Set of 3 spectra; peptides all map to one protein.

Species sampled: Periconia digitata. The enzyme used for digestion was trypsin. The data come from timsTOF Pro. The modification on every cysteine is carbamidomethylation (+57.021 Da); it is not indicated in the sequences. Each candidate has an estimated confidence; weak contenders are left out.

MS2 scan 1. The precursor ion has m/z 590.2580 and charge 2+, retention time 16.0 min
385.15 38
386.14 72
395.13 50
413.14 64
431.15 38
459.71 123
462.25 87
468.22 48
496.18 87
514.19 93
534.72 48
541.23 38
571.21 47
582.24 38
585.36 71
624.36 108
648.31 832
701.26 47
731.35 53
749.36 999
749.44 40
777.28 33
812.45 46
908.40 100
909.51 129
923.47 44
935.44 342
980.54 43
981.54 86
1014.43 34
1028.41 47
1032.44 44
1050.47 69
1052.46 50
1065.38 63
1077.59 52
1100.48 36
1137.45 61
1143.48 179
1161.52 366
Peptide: EDWTGEESVK, 99%
Peak identities: {"y7+": 749.36, "y6+": 648.31, "y8+": 935.44, "y8-NH3++": 459.71, "b4-H2O+": 514.19, "y4+": 462.25, "y9+": 1050.47, "b3-H2O+": 413.14, "y7-H2O+": 731.35, "y8++": 468.22, "b5-H2O+": 571.21, "y9-H2O+": 1032.44, "b3+": 431.15}

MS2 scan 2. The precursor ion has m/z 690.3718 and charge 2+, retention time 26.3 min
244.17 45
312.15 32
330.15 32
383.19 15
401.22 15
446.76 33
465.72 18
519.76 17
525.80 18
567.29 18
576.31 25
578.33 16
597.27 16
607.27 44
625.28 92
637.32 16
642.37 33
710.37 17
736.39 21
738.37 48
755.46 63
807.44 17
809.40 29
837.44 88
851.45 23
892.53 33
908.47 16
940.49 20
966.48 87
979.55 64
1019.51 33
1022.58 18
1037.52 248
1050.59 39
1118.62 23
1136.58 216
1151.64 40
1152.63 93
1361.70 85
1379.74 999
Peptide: DLTASHIVEAVPK, 99%
Peak identities: {"prec+": 1379.74, "b10+": 1037.52, "b11+": 1136.58, "b6+": 625.28, "b8+": 837.44, "b9+": 966.48, "y9+": 979.55, "y7+": 755.46, "b7+": 738.37, "y2+": 244.17, "b6-H2O+": 607.27, "y11+": 1151.64, "y10+": 1050.59, "y6+": 642.37, "y8++": 446.76, "b10-H2O+": 1019.51, "y8+": 892.53, "b3-H2O+": 312.15, "y11++": 576.31, "y10++": 525.80, "b4-H2O+": 383.19}

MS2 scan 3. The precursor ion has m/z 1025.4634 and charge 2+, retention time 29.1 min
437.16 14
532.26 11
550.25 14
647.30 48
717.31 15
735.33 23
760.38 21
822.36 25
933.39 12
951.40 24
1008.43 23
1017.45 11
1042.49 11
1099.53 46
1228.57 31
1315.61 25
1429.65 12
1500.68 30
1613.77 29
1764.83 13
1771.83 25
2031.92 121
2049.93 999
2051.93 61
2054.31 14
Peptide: DYGTIANSEGPNALDVEER, 99%
Peak identities: {"prec+": 2049.93, "y5+": 647.30, "y10+": 1099.53, "y11+": 1228.57, "y14+": 1500.68, "y15+": 1613.77, "y17+": 1771.83, "y12+": 1315.61, "b8+": 822.36, "b9+": 951.40, "b7+": 735.33, "b10+": 1008.43, "y6+": 760.38, "b7-H2O+": 717.31, "b5+": 550.25, "b4+": 437.16, "b9-H2O+": 933.39, "y13+": 1429.65}

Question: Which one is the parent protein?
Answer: Vacuolar transporter chaperone complex subunit 4 (PDIGIT_LOCUS8350, A0A9W4XRW0).

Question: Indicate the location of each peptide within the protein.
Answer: EDWTGEESVK (285-294), DLTASHIVEAVPK (443-455), DYGTIANSEGPNALDVEER (553-571).

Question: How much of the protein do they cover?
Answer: 42 out of 790 residues (5%).